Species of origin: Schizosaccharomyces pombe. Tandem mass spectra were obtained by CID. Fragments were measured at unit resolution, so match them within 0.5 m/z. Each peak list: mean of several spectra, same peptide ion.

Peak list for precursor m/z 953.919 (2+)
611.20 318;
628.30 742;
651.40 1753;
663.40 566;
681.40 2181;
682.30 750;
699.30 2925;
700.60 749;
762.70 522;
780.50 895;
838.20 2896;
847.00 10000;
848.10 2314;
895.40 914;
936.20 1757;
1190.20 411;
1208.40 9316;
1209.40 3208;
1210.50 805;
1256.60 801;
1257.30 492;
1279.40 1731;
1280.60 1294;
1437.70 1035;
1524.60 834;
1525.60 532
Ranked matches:
1. VDPASGTAPTDDEPYTDR - 90%
Calculated mass: 1905.8228 Da; Intensity explained: 80%; Protein match: Septation protein imp2 (imp2, Q10199); Taxon: Schizosaccharomyces pombe; Order taken from the database: V1-D2, P3-A4, G6-T7, P9-D11, P14-R18
Identified fragments:
611.20 318 b7-NH3;
628.30 742 b7;
651.40 1753 y5;
663.40 566 none;
681.40 2181 b8-H2O;
682.30 750 b8-H2O M+1;
699.30 2925 b8;
700.60 749 none;
762.70 522 y14²⁺;
780.50 895 y6;
838.20 2896 none;
847.00 10000 y16²⁺;
848.10 2314 none;
895.40 914 y7;
936.20 1757 none;
1190.20 411 none;
1208.40 9316 y10;
1209.40 3208 y10 M+1;
1210.50 805 none;
1256.60 801 b13;
1257.30 492 none;
1279.40 1731 y11;
1280.60 1294 y11 M+1;
1437.70 1035 y13;
1524.60 834 y14;
1525.60 532 y14 M+1